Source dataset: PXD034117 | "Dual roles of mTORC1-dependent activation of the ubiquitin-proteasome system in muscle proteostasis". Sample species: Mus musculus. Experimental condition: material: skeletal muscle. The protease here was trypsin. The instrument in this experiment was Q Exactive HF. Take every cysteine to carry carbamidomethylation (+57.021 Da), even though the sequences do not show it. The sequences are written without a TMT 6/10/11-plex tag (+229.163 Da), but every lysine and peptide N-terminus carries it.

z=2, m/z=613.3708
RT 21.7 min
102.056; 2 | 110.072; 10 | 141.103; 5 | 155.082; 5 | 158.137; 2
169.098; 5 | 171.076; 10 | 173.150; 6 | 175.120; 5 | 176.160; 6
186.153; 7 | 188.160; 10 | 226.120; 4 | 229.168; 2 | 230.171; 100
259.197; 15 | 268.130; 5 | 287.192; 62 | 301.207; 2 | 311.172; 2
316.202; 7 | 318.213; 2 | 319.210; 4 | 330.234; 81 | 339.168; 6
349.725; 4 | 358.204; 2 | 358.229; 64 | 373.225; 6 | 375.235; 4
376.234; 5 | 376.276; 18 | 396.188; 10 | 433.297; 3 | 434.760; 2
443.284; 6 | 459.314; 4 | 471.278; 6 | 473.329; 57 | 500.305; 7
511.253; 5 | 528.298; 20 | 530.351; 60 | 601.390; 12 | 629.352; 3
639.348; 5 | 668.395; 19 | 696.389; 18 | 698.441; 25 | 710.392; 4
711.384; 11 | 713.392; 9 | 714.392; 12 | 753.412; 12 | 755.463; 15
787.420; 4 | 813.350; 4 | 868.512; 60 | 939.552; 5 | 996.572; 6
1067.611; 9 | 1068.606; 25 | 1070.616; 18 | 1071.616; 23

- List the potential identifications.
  {"GAPGSPGPK": "95%"}

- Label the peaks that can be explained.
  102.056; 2 [?] | 110.072; 10 [?] | 141.103; 5 [internal AP-CO] | 155.082; 5 [internal PG] | 158.137; 2 [?]
169.098; 5 [internal AP] | 171.076; 10 [?] | 173.150; 6 [?] | 175.120; 5 [?] | 176.160; 6 [?]
186.153; 7 [?] | 188.160; 10 [?] | 226.120; 4 [internal APG] | 229.168; 2 [?] | 230.171; 100 [intact tag]
259.197; 15 [a1] | 268.130; 5 [?] | 287.192; 62 [b1] | 301.207; 2 [?] | 311.172; 2 [?]
316.202; 7 [?] | 318.213; 2 [?] | 319.210; 4 [?] | 330.234; 81 [a2] | 339.168; 6 [internal PGSP]
349.725; 4 [?] | 358.204; 2 [?] | 358.229; 64 [b2] | 373.225; 6 [?] | 375.235; 4 [?]
376.234; 5 [?] | 376.276; 18 [y1] | 396.188; 10 [internal PGSPG] | 433.297; 3 [?] | 434.760; 2 [y7^2]
443.284; 6 [?] | 459.314; 4 [?] | 471.278; 6 [?] | 473.329; 57 [y2] | 500.305; 7 [?]
511.253; 5 [?] | 528.298; 20 [?] | 530.351; 60 [y3] | 601.390; 12 [?] | 629.352; 3 [?]
639.348; 5 [?] | 668.395; 19 [a6] | 696.389; 18 [b6] | 698.441; 25 [?] | 710.392; 4 [?]
711.384; 11 [?] | 713.392; 9 [?] | 714.392; 12 [?] | 753.412; 12 [b7] | 755.463; 15 [?]
787.420; 4 [?] | 813.350; 4 [?] | 868.512; 60 [y7] | 939.552; 5 [y8] | 996.572; 6 [?]
1067.611; 9 [?] | 1068.606; 25 [?] | 1070.616; 18 [?] | 1071.616; 23 [?]

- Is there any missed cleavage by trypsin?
  It has none.